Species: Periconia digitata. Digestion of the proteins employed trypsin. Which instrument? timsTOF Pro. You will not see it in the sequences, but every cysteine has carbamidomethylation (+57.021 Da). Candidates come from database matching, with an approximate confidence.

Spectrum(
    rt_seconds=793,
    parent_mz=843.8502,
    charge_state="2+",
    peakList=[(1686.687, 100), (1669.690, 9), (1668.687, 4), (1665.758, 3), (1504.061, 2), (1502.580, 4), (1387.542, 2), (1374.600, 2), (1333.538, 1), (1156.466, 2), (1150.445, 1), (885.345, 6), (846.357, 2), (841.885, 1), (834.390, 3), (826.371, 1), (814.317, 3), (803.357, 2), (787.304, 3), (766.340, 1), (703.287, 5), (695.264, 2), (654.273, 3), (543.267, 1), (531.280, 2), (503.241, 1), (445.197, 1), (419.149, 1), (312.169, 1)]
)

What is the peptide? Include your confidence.
#1 IADGSSGDVACDSYNR (confidence 99%)

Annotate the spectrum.
precursor 1686.69
y7 885.35
b8 703.29
y14 1502.58
y6 814.32
y5 654.27
y15^2 787.30
y13 1387.54
y10 1156.47